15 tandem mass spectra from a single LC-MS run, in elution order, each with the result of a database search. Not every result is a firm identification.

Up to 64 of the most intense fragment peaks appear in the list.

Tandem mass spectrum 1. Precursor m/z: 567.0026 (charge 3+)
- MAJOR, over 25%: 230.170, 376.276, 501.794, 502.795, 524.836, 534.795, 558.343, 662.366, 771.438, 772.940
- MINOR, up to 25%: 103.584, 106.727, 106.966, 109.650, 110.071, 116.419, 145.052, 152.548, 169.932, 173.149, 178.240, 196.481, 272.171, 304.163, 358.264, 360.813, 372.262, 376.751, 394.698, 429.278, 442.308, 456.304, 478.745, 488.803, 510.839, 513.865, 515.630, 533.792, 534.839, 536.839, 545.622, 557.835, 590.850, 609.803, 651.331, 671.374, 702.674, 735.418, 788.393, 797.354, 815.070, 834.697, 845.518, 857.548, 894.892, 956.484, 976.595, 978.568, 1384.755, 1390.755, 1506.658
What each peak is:
376.276 y(1)
651.331 y(3)
788.393 y(4)
394.698 y(4)++
956.484 y(6)
478.745 y(6)++
372.262 b(3)++
456.304 b(5)++
524.836 b(6)++
662.366 b(8)++
358.264 a(2)
110.071 immonium H
230.170 cleaved tag
Possible peptides:
  (+229.16)-GVK(+229.16)PAHC(+57.02)DK(+229.16) (confidence 98%)
Mods: a TMT 6/10/11-plex tag on the N-terminus, a TMT 6/10/11-plex tag on K3, carbamidomethylation on C7 and a TMT 6/10/11-plex tag on K9
Formula: C66[13C]12H130N17[15N]3O19S
Matched intensity: 26%
Protein's organism: Felis catus

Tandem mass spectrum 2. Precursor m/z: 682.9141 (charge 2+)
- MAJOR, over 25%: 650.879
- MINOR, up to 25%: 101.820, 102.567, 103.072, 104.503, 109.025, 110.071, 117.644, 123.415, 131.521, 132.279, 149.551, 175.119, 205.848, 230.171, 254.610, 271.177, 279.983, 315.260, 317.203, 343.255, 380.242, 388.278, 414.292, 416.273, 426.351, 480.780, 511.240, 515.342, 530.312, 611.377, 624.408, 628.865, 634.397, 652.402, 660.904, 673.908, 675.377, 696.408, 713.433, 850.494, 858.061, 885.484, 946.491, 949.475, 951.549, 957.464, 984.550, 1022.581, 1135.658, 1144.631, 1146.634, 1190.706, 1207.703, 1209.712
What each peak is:
175.119 y(1)
713.433 y(7)
850.494 y(8)
951.549 y(9)
1022.581 y(10)
343.255 b(1)
414.292 b(2)
515.342 b(3)
652.402 b(4)
1190.706 b(10)
271.177 y(2)-NH3
696.408 y(7)-NH3
634.397 b(4)-H2O
480.780 b(8)-H2O++
530.312 b(9)-H2O++
315.260 a(1)
624.408 a(4)
673.908 precursor-H2O++
110.071 immonium H
230.171 cleaved tag
Possible peptides:
  (+229.16)-LATHPAGTVLR (confidence 99%)
Mods: a TMT 6/10/11-plex tag on the N-terminus
Formula: C58[13C]4H106N17[15N]O16
Matched intensity: 37%
Protein's organism: Felis catus

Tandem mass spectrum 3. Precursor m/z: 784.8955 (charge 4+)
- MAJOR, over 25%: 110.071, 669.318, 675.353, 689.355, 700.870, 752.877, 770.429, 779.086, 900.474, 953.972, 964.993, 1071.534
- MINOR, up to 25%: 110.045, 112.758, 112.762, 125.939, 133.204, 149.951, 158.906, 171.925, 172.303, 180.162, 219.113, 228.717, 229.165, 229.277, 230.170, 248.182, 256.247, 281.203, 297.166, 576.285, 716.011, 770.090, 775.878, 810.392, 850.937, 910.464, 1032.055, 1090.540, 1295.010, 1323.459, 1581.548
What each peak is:
700.870 y(13)++
850.937 y(16)++
900.474 y(17)++
964.993 y(18)++
689.355 y(19)+++
1090.540 y(20)++
576.285 b(4)
675.353 b(5)
1071.534 b(9)
669.318 b(11)++
775.878 b(13)++
810.392 b(14)-H2O++
110.071 immonium H
230.170 cleaved tag
Possible peptides:
  (+229.16)-GSDSVPGQNHEVNSVFTPSSEPLRPGGR (confidence 90%)
Mods: a TMT 6/10/11-plex tag on the N-terminus
Formula: C130[13C]4H211N40[15N]O46
Matched intensity: 41%
Protein's organism: Felis catus

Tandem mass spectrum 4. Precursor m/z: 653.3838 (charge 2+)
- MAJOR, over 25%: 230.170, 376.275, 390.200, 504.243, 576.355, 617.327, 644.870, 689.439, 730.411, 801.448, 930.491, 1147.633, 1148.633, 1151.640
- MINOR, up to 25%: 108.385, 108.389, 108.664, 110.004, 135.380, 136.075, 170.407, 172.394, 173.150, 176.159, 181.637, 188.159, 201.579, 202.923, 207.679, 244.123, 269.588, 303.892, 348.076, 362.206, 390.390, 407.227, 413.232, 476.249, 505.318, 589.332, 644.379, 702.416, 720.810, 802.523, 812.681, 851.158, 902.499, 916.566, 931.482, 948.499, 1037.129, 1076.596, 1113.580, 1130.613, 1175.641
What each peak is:
376.275 y(1)
505.318 y(2)
576.355 y(3)
689.439 y(4)
802.523 y(5)
916.566 y(6)
390.200 b(1)
504.243 b(2)
617.327 b(3)
730.411 b(4)
801.448 b(5)
930.491 b(6)
362.206 a(1)
476.249 a(2)
589.332 a(3)
702.416 a(4)
902.499 a(6)
644.379 precursor-H2O++
644.870 precursor-NH3++
230.170 cleaved tag
Possible peptides:
  (+229.16)-C(+57.02)NLLAEK(+229.16) (confidence 99%)
Mods: a TMT 6/10/11-plex tag on the N-terminus, carbamidomethylation on C1 and a TMT 6/10/11-plex tag on K7
Formula: C51[13C]8H102N12[15N]2O16S
Matched intensity: 62%

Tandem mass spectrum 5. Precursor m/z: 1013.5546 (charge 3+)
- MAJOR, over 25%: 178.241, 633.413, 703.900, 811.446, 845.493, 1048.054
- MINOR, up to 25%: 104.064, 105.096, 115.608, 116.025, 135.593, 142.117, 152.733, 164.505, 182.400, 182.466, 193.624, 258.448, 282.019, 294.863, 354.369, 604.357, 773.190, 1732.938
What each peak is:
633.413 y(4)
845.493 y(6)
604.357 b(10)++
703.900 b(12)++
811.446 b(14)++
1048.054 b(19)++
Possible peptides:
  (+229.16)-SPRPTSAPAIAQSQVTEGSVPDASVK(+229.16) (confidence 60%)

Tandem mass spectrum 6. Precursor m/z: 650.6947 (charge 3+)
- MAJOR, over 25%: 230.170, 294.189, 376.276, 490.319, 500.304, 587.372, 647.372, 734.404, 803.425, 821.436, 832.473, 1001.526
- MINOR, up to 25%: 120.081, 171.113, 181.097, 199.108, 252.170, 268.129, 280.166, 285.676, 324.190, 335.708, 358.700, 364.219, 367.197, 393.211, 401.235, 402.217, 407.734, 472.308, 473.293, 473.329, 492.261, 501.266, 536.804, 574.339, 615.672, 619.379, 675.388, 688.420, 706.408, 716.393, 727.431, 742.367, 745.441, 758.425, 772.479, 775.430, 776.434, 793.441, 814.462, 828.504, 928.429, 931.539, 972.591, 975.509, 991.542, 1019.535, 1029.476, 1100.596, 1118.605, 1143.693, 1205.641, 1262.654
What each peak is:
376.276 y(1)
490.319 y(2)
587.372 y(3)
294.189 y(3)++
688.420 y(4)
745.441 y(5)
832.473 y(6)
931.539 y(7)
775.430 y(13)++
401.235 b(2)
500.304 b(3)
647.372 b(4)
734.404 b(5)
821.436 b(6)
1019.535 b(8)
1118.605 b(9)
1205.641 b(10)
1262.654 b(11)
473.293 y(2)-NH3
285.676 y(3)-NH3++
335.708 y(4)-H2O++
727.431 y(5)-H2O
364.219 y(5)-H2O++
814.462 y(6)-H2O
407.734 y(6)-H2O++
716.393 b(5)-H2O
803.425 b(6)-H2O
1001.526 b(8)-H2O
1100.596 b(9)-H2O
472.308 a(3)
619.379 a(4)
706.408 a(5)
793.441 a(6)
991.542 a(8)
171.113 internal PT-CO
181.097 internal PT-H2O
199.108 internal PT
120.081 immonium F
230.170 cleaved tag
Possible peptides:
  (+229.16)-GNVFSSPTVSGTPNK(+229.16) (confidence 99%)
Mods: a TMT 6/10/11-plex tag on the N-terminus and a TMT 6/10/11-plex tag on K15
Formula: C80[13C]8H142N20[15N]2O27
Matched intensity: 84%
Protein's organism: Felis catus
Probable co-eluting peptide: (+229.16)-ASSVTTFTGEPNVC(+57.02)PR, charge 3, m/z 651.33; its peaks: b(4) 574.339, b(5) 675.388, y(6) 742.367, b(6) 776.434, y(8) 928.429, y(9) 1029.476

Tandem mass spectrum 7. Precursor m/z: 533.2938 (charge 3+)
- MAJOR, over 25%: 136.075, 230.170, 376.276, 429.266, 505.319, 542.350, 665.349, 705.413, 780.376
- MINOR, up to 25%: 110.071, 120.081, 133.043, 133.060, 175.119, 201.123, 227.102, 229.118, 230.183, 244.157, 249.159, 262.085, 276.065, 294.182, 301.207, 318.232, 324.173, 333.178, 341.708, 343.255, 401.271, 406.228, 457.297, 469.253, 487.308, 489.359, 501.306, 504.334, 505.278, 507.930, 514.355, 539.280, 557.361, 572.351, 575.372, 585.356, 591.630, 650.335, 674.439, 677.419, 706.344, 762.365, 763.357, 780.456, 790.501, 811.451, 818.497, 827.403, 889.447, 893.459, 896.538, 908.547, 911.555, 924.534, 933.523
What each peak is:
376.276 y(1)
505.319 y(2)
665.349 y(3)
333.178 y(3)++
780.376 y(4)
893.459 y(5)
301.207 b(1)
429.266 b(2)
542.350 b(3)
705.413 b(4)
818.497 b(5)
933.523 b(6)
487.308 y(2)-H2O
244.157 y(2)-H2O++
324.173 y(3)-H2O++
762.365 y(4)-H2O
763.357 y(4)-NH3
401.271 a(2)
514.355 a(3)
677.419 a(4)
790.501 a(5)
201.123 internal ID-CO
229.118 internal ID
276.065 internal DC(+57.02)
133.043 immonium C(cam)
136.075 immonium Y
230.170 cleaved tag
Possible peptides:
  (+229.16)-AQLYIDC(+57.02)EK(+229.16) (confidence 99%)
Mods: a TMT 6/10/11-plex tag on the N-terminus, carbamidomethylation on C7 and a TMT 6/10/11-plex tag on K9
Formula: C65[13C]8H118N14[15N]2O21S
Matched intensity: 76%
Protein's organism: Felis catus

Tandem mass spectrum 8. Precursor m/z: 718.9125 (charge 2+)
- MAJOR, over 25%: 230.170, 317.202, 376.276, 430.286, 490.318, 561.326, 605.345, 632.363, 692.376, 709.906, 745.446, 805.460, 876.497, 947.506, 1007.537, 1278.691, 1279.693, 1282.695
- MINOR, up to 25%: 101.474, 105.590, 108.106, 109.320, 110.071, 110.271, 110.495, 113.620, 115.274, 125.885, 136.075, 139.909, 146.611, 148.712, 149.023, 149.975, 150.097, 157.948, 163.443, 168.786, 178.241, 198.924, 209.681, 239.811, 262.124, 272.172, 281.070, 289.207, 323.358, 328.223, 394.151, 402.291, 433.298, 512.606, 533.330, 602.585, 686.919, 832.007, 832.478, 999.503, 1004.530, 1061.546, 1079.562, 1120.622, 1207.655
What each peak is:
376.276 y(1)
433.298 y(2)
490.318 y(3)
605.345 y(4)
692.376 y(5)
805.460 y(6)
876.497 y(7)
1007.537 y(8)
1120.622 y(9)
317.202 b(1)
430.286 b(2)
561.326 b(3)
632.363 b(4)
745.446 b(5)
832.478 b(6)
947.506 b(7)
1004.530 b(8)
1061.546 b(9)
289.207 a(1)
402.291 a(2)
533.330 a(3)
709.906 precursor-H2O++
230.170 cleaved tag
Possible peptides:
  (+229.16)-SIMALSDGGK(+229.16) (confidence 99%)
Mods: a TMT 6/10/11-plex tag on the N-terminus and a TMT 6/10/11-plex tag on K10
Formula: C56[13C]8H111N13[15N]2O19S
Matched intensity: 67%
Protein's organism: Felis catus

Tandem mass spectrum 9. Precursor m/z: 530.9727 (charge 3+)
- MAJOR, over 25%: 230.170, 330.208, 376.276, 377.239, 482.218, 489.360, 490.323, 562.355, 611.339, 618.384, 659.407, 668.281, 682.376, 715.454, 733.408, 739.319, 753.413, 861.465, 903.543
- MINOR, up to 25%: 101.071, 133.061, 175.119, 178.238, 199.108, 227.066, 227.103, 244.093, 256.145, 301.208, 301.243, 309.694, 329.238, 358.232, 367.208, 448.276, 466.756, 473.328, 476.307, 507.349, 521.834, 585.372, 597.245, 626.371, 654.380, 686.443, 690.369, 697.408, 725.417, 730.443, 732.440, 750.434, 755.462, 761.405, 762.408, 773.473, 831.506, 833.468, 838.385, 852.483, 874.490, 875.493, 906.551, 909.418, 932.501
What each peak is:
376.276 y(1)
562.355 y(2)
659.407 y(3)
330.208 y(3)++
730.443 y(4)
377.239 b(1)
490.323 b(2)
618.384 b(3)
733.408 b(4)
861.465 b(5)
932.501 b(6)
833.468 a(5)
101.071 immonium Q
230.170 cleaved tag
Possible peptides:
  (+229.16)-FLQDQAPWK(+229.16) (confidence 99%)
Mods: a TMT 6/10/11-plex tag on the N-terminus and a TMT 6/10/11-plex tag on K9
Formula: C70[13C]8H117N15[15N]2O18
Matched intensity: 39%
Protein's organism: Felis catus
Probable co-eluting peptide: (+229.16)-M(+15.99)IAEALPELK(+229.16), charge 3, m/z 530.32; its peaks: y(2) 489.360, b(4) 690.369, y(4) 715.454, b(5) 761.405, b(6) 874.490

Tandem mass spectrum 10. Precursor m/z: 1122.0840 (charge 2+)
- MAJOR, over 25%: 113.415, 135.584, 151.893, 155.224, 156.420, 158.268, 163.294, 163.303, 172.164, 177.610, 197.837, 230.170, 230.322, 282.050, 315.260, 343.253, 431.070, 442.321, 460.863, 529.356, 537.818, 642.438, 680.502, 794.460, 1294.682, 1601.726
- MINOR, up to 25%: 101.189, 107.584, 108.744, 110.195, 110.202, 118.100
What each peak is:
794.460 y(5)
1601.726 y(11)
343.253 b(1)
442.321 b(2)
529.356 b(3)
642.438 b(4)
315.260 a(1)
230.170 cleaved tag
Possible peptides:
  (+229.16)-IVSLPEC(+57.02)FNC(+57.02)PYGTK(+229.16) (confidence 90%)
Mods: a TMT 6/10/11-plex tag on the N-terminus, carbamidomethylation on C7, carbamidomethylation on C10 and a TMT 6/10/11-plex tag on K15
Formula: C95[13C]8H161N21[15N]2O28S2
Matched intensity: 46%
Protein's organism: Felis catus

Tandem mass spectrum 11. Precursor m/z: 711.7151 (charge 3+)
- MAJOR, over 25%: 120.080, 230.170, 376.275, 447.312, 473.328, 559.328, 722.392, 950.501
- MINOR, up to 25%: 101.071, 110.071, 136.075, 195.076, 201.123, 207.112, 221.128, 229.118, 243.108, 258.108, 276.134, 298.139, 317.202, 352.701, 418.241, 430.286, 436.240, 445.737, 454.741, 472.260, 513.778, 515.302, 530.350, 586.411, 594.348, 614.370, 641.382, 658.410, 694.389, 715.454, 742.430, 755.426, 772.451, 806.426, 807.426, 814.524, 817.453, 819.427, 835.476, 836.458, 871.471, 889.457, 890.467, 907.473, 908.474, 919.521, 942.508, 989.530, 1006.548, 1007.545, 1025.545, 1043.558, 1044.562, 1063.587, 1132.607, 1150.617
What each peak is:
376.275 y(1)
447.312 y(2)
594.348 y(3)
317.202 b(1)
430.286 b(2)
559.328 b(3)
722.392 b(4)
835.476 b(5)
950.501 b(6)
1063.587 b(7)
1150.617 b(8)
530.350 y(3)-CH4SO
658.410 y(4)-CH4SO
772.451 y(5)-CH4SO
819.427 y(5)-NH3
919.521 y(6)-CH4SO
1006.548 y(7)-CH4SO
1132.607 b(8)-H2O
201.123 internal LS
229.118 internal LD
243.108 internal NQ
101.071 immonium Q
120.080 immonium F
136.075 immonium Y
230.170 cleaved tag
1007.545 y(7)-CH4SO isotope
Possible peptides:
  (+229.16)-SLEYLDLSFNQM(+15.99)AK(+229.16) (confidence 99%)
Mods: a TMT 6/10/11-plex tag on the N-terminus, oxidation on M12 and a TMT 6/10/11-plex tag on K14
Formula: C90[13C]8H155N19[15N]2O29S
Matched intensity: 63%
Protein's organism: Felis catus
Probable co-eluting peptide: (+229.16)-ADVVQEATFQVELPK(+229.16), charge 3, m/z 711.41; its peaks: y(2) 473.328, b(3) 515.302, y(3) 586.411, b(4) 614.370, y(4) 715.454, b(5) 742.430, y(5) 814.524, b(6) 871.471, b(7) 942.508, b(8) 1043.558

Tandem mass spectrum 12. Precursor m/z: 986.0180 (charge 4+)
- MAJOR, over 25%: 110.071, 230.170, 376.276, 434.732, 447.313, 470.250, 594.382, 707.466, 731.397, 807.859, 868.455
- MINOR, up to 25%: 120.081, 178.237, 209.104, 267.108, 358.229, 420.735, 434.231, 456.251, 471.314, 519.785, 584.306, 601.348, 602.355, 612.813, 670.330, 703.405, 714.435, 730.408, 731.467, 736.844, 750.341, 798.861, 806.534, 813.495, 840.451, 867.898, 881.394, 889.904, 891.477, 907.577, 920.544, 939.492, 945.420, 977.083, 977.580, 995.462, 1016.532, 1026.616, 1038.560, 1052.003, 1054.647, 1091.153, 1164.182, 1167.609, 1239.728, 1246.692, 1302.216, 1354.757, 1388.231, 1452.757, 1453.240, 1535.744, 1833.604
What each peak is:
376.276 y(1)
447.313 y(2)
594.382 y(3)
707.466 y(4)
806.534 y(5)
907.577 y(6)
1054.647 y(7)
1239.728 y(9)
1354.757 y(10)
920.544 y(12)++
977.083 y(13)++
1026.616 y(14)++
1164.182 y(16)++
358.229 b(1)
471.314 b(2)
602.355 b(3)
731.397 b(4)
868.455 b(5)
434.732 b(5)++
939.492 b(6)
470.250 b(6)++
1038.560 b(7)
519.785 b(7)++
1167.609 b(8)
584.306 b(8)++
612.813 b(9)++
670.330 b(10)++
750.341 b(11)++
807.859 b(12)++
881.394 b(13)++
945.420 b(14)++
703.405 a(4)
209.104 internal HA
267.108 internal EH
601.348 internal K(+229.16)QD
714.435 internal LK(+229.16)QD
110.071 immonium H
120.081 immonium F
230.170 cleaved tag
977.580 y(13)++ isotope
Possible peptides:
  (+229.16)-QLMEHAVEGDC(+57.02)DFQVLK(+229.16)QDGQFTVLFAK(+229.16) (confidence 99%)
Mods: a TMT 6/10/11-plex tag on the N-terminus, carbamidomethylation on C11, a TMT 6/10/11-plex tag on K17 and a TMT 6/10/11-plex tag on K28
Formula: C168[13C]12H281N40[15N]3O51S2
Matched intensity: 83%
Protein's organism: Felis catus

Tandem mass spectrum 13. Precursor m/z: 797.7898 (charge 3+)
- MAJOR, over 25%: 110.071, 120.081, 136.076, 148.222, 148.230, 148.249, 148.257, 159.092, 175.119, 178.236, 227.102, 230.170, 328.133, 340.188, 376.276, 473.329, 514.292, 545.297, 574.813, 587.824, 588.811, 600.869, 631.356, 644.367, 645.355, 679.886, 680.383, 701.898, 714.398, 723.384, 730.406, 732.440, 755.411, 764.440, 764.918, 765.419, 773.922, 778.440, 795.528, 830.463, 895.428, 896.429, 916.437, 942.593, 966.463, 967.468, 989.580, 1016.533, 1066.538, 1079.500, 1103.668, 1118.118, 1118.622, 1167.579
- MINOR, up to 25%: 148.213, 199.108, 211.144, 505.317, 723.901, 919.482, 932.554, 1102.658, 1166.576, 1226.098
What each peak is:
175.119 y(1)
732.440 y(6)
932.554 y(8)
989.580 y(9)
1102.658 y(10)
545.297 b(5)++
588.811 b(6)++
645.355 b(7)++
701.898 b(8)++
730.406 b(9)++
773.922 b(10)++
830.463 b(11)++
764.918 b(10)-H2O++
765.419 b(10)-NH3++
120.081 immonium F
230.170 cleaved tag
1103.668 y(10) isotope
Possible peptides:
  (+229.16)-DEK(+229.16)EESILGSIPLLSFR (confidence 99%)
Mods: a TMT 6/10/11-plex tag on the N-terminus and a TMT 6/10/11-plex tag on K3
Formula: C102[13C]8H181N23[15N]2O33
Matched intensity: 26%
Protein's organism: Felis catus

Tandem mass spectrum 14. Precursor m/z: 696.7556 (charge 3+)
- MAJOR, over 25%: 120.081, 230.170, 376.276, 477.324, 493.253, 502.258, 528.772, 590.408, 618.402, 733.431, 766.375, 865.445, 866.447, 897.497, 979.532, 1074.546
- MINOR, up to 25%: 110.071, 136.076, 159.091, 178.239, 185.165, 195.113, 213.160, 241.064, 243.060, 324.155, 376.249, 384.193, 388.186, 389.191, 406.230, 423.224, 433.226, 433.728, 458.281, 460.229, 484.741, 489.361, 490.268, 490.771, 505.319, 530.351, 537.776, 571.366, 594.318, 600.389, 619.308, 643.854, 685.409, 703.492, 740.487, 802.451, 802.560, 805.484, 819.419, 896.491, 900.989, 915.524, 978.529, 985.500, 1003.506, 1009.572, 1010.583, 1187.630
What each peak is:
376.276 y(1)
477.324 y(2)
590.408 y(3)
703.492 y(4)
802.560 y(5)
458.281 b(2)
571.366 b(3)
685.409 b(4)
1003.506 b(7)
1074.546 b(8)
1187.630 b(9)
985.500 b(7)-H2O
230.170 cleaved tag
Possible peptides:
  (+229.16)-EVLNC(+57.02)GTALVVLLTK(+229.16) (confidence 99%)
Mods: a TMT 6/10/11-plex tag on the N-terminus, carbamidomethylation on C5 and a TMT 6/10/11-plex tag on K15
Formula: C88[13C]8H168N20[15N]2O26S
Matched intensity: 30%

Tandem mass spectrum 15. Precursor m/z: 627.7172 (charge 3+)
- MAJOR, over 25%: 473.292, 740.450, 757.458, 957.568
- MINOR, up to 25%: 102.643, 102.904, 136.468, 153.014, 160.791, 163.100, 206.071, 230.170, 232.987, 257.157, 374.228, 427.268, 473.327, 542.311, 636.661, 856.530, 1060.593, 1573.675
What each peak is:
757.458 y(6)
856.530 y(7)
957.568 y(8)
374.228 b(2)
473.292 b(3)
740.450 b(6)
230.170 cleaved tag
Possible peptides:
  (+229.16)-GSVPLGLATVLQDLLR (confidence 90%)
Mods: a TMT 6/10/11-plex tag on the N-terminus
Formula: C82[13C]4H150N21[15N]O24
Matched intensity: 58%
Protein's organism: Felis catus

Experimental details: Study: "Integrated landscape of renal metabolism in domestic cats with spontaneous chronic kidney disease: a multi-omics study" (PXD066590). organism=Felis catus. Sample conditions: material: kidney medulla. The protease used was trypsin. Mass spectrometer: Orbitrap Fusion Lumos.